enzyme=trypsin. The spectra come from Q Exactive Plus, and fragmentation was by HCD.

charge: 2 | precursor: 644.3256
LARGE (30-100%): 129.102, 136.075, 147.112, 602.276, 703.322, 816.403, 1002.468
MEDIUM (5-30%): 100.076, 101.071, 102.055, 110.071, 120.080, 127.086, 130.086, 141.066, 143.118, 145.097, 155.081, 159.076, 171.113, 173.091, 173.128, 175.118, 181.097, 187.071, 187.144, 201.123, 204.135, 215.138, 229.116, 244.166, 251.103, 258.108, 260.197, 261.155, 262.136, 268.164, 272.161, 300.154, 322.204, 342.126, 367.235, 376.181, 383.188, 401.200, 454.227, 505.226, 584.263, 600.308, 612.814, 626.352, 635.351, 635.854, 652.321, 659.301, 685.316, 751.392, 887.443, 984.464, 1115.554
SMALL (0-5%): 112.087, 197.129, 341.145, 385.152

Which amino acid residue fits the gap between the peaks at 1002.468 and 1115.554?
Delta = 113.086; match: leucine or isoleucine (L/I) (residue mass 113.084).

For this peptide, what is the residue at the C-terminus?
It is lysine (K).

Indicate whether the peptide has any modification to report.
No, nothing to report.

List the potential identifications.
ATLDAITPEDGGK
How sure: 99%

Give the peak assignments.
602.276 y6, 703.322 y7, 129.102 y1-H2O, 1002.468 y10, 816.403 y8, 147.112 y1, 173.091 b2, 300.154 int LDA, 268.164 b3-H2O, 261.155 y3, 145.097 a2, 376.181 y4, 887.443 y9, 187.144 int TL-CO, 130.086 y1-NH3, 215.138 int TL, 155.081 b2-H2O, 229.116 int LD, 454.227 b5-H2O, 584.263 y6-H2O, 187.071 int DA, 102.055 immonium E, 401.200 b4, 159.076 int DA-CO, 383.188 b4-H2O, 342.126 int PED, 204.135 y2, 685.316 y7-H2O, 1115.554 y11, 984.464 y10-H2O, 201.123 int LD-CO, 505.226 y5, 197.129 int TL-H2O

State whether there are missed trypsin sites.
Zero.

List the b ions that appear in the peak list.
b2 and b4.

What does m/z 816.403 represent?
m/z 816.403 is identified as y8, representing the last 8 residues (ITPEDGGK), charge 1+.